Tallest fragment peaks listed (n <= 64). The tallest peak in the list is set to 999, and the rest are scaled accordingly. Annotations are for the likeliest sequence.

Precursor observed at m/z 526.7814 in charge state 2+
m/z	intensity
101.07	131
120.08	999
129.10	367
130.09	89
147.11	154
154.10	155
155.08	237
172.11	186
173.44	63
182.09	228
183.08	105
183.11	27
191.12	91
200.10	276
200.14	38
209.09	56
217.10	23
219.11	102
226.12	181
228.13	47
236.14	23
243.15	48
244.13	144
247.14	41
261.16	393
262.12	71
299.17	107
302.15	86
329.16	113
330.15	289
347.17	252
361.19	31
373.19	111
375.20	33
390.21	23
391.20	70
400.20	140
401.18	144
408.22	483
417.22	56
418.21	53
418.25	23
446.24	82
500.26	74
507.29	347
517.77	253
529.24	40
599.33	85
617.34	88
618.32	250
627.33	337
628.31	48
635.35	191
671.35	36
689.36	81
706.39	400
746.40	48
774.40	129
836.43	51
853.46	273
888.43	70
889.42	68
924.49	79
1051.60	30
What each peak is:
* 147.11 = y1+ +K
* 261.16 = y2+ +N
* 408.22 = y3+ +F
* 507.29 = y4+ +V
* 635.35 = y5+ +Q
* 706.39 = y6+ +A
* 853.46 = y7+ +F
* 924.49 = y8+ +A
* 200.10 = b2+ +QA
* 347.17 = b3+ +F
* 418.21 = b4+ +A
* 129.10 = y1-H2O+
* 130.09 = y1-NH3+
* 243.15 = y2-H2O+
* 244.13 = y2-NH3+
* 390.21 = y3-H2O+
* 391.20 = y3-NH3+
* 618.32 = y5-NH3+
* 689.36 = y6-NH3+
* 836.43 = y7-NH3+
* 182.09 = b2-H2O+
* 183.08 = b2-NH3+
* 329.16 = b3-H2O+
* 330.15 = b3-NH3+
* 400.20 = b4-H2O+
* 401.18 = b4-NH3+
* 529.24 = b5-NH3+
* 627.33 = b6-H2O+
* 628.31 = b6-NH3+
* 774.40 = b7-H2O+
* 888.43 = b8-H2O+
* 889.42 = b8-NH3+
* 172.11 = a2+
* 517.77 = precursor-H2O++
* 191.12 = AF-CO internal
* 200.14 = QV-CO internal
* 219.11 = AF internal
* 228.13 = QV internal
* 247.14 = VF internal
* 262.12 = FN internal
* 299.17 = AQV internal
* 361.19 = VFN internal
* 375.20 = QVF internal
* 446.24 = FAQV internal
* 120.08 = imm F
What it could be: {"QAFAQVFNK": "near certain, 99%"}
Mods: none
Monoisotopic mass: 1051.5451 Da
Error: +3.0 ppm
Backbone bonds with an ion: 8 of 8
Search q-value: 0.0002
Organism: Homo sapiens
Precursor neutral mass: 1051.548 Da

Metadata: Sample: Homo sapiens. Digestion: none; peptides measured without protease treatment. Instrument = Orbitrap Fusion.